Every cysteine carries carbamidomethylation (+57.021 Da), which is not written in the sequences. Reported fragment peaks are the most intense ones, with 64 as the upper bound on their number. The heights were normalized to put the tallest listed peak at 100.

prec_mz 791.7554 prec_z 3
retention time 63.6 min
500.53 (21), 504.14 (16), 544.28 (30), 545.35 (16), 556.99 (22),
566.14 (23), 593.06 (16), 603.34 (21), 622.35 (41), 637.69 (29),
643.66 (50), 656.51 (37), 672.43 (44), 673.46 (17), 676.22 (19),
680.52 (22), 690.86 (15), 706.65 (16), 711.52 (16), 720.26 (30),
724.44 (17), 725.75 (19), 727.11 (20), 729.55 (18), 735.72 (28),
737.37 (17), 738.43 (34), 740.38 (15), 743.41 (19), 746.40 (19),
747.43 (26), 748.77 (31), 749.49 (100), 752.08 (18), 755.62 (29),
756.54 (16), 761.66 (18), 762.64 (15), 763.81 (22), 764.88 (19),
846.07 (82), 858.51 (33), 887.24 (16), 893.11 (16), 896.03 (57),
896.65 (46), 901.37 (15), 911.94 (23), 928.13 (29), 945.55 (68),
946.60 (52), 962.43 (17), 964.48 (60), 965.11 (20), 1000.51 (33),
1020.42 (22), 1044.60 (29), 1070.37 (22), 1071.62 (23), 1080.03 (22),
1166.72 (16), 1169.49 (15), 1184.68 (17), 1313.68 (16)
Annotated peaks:
- 544.28: y4
- 672.43: y5
- 858.51: y7
- 945.55: y8
- 1044.60: y9
- 622.35: y11^2
- 735.72: y13^2
- 896.03: y16^2
- 964.48: y17^2
- 643.66: y17^3
- 720.26: y19^3
- 656.51: b12-H2O^2
- 749.49: b14-H2O^2 or y20^3
- 673.46: y5 iso1
- 946.60: y8 iso1
Ranked matches:
1. QSTEHTGYLLAQVSSVKQQIR | high
Matched intensity: 39%
Backbone bonds with an ion: 10 of 20
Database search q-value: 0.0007
Observed mass: 2372.244 Da
Residues the ladder does not order: Q1-S2, T3-E4, T6-Y8, A11-Q12, S15-V16, Q18-R21

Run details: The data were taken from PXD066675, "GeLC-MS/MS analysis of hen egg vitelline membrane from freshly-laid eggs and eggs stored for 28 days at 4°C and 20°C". The sample was sourced from Gallus gallus. Conditions of this sample: strain: Lohmann Tradition laying hens; material: egg vitelline membrane; time: 28 days storage; treatment: storage at 4 °C. Proteins were proteolysed with trypsin. Mass spectrometer: LTQ Orbitrap Velos. Fragments were measured at unit resolution, so match them within 0.5 m/z.